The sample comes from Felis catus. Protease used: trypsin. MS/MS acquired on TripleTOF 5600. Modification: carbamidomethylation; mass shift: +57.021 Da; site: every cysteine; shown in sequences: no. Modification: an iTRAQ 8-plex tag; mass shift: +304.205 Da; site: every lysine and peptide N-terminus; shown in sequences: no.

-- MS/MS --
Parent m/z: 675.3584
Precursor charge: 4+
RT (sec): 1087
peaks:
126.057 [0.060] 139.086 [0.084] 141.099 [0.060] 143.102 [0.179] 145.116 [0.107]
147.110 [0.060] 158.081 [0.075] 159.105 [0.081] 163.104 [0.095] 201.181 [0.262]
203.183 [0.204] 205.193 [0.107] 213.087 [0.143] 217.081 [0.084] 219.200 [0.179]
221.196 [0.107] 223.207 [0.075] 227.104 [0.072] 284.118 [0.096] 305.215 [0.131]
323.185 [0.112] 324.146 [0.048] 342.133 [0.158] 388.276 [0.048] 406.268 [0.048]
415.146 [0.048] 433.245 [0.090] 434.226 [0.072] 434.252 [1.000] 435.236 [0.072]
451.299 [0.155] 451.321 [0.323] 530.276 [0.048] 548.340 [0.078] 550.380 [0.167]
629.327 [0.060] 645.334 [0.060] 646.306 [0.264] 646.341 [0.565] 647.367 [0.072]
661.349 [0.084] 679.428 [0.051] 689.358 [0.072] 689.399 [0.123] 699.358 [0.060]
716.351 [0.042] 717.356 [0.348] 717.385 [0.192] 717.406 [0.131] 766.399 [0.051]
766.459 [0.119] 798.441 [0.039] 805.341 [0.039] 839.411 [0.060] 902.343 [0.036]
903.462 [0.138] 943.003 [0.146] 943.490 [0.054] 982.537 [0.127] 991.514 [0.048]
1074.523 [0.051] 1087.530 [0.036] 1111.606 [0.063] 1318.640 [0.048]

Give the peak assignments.
a1 (406.268), b1 (434.252), y1 (451.321), y2 (550.380), b3 (646.341), y12³⁺ (661.349), y3 (679.428), b4-H2O (699.358), b4 (717.385), y4 (766.459), y11²⁺ (943.003), y6 (982.537), y12²⁺ (991.514)

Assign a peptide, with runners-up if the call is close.
EPDAPPEDKESESEVK
Confidence: near certain
Runners-up: none